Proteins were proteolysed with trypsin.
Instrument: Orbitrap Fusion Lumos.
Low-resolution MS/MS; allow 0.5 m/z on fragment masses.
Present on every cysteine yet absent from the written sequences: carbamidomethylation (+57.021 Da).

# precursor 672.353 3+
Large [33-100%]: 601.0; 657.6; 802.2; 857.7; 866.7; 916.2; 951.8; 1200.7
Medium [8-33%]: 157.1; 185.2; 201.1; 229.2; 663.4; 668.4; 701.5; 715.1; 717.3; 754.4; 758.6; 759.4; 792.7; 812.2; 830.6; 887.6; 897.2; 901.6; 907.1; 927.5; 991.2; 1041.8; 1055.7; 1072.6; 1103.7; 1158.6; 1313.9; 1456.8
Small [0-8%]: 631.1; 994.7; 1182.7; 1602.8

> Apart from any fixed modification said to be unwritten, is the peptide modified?
No, there is none to report.

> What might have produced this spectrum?
IAVESSDLPSEGERVWLK - very strong, 99%

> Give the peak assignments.
701.5 (y5) | 830.6 (y6) | 887.6 (y7) | 1103.7 (y9) | 1200.7 (y10) | 601.0 (y10^2+) | 1313.9 (y11) | 657.6 (y11^2+) | 715.1 (y12^2+) | 758.6 (y13^2+) | 1602.8 (y14) | 802.2 (y14^2+) | 866.7 (y15^2+) | 916.2 (y16^2+) | 951.8 (y17^2+) | 185.2 (b2) | 1182.7 (y10-18) | 857.7 (y15-18^2+) | 907.1 (y16-18^2+)

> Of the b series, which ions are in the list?
b2.